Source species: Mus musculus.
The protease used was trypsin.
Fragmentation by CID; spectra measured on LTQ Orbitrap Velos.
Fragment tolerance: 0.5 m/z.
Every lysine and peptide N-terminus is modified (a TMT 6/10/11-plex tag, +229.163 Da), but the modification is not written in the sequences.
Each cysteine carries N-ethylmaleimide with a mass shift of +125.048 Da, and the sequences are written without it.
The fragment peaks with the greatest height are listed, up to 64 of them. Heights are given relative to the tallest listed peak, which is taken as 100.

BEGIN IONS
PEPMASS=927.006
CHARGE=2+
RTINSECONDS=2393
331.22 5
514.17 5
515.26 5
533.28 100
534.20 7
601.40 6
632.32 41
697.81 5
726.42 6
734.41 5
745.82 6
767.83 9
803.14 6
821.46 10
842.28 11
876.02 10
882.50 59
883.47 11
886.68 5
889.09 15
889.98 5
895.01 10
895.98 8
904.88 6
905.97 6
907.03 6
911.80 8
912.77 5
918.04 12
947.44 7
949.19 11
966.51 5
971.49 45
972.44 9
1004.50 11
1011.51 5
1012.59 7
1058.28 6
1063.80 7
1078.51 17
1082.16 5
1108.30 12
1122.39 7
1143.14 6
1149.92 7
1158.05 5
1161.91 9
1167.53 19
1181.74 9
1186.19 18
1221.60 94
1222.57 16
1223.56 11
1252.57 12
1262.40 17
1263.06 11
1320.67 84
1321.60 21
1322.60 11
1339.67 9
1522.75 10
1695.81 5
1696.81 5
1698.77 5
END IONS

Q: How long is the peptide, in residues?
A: A total of 15 residues.

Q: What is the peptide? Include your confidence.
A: TSDVPLEPLASPNQR
ID confidence: 0.99

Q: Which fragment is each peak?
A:
mz,ion
331.22,b1
514.17,y4
533.28,b3
534.20,b3 isotope
601.40,y5
632.32,b4
842.28,b6
882.50,y8
883.47,y8 isotope
918.04,p-H2O 2+
971.49,b7
972.44,b7 isotope
1011.51,y9
1181.74,b9
1221.60,y11
1222.57,y11 isotope
1252.57,b10
1320.67,y12
1321.60,y12 isotope
1339.67,b11
1522.75,y14

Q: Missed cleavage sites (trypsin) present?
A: No, none.